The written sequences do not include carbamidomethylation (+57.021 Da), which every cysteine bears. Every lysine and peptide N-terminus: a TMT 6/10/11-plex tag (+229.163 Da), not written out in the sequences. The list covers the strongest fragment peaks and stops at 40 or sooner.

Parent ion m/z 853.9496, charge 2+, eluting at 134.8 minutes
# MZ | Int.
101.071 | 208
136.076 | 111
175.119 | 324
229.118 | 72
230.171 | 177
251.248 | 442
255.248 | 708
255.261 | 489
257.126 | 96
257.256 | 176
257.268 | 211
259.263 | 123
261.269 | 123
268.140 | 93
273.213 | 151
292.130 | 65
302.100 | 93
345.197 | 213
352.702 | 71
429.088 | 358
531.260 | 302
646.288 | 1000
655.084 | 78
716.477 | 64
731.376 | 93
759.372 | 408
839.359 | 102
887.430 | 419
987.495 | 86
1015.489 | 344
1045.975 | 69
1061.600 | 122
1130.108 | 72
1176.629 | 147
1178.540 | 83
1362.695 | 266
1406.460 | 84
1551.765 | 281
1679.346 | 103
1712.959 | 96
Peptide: DADDIQQYLLQR [confident, 99%]
Monoisotopic mass: 1705.8838 Da
Mass error: +0.5 ppm
Share of listed intensity explained: 54%
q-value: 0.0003
Source protein: Aminopeptidase (A0A3Q2E5U5)
Location: 916-927
Stretches of unproven order: A2-D3, L9-Q11
What each peak is:
646.288  b4
887.430  b6
759.372  b5
1015.489  b7
175.119  y1
531.260  b3
1362.695  y11
345.197  b1
101.071  immonium Q
230.171  tag ion
1176.629  y9
1061.600  y8
136.076  immonium Y
257.126  int(QQ)
731.376  a5
302.100  int(ADD)
987.495  a7
1178.540  b8
229.118  int(DI)
292.130  int(QY)

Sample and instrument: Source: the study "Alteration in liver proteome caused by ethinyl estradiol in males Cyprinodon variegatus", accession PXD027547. Sample species: Cyprinodon variegatus. Digestion protease: trypsin. Instrument used: LTQ Orbitrap Elite.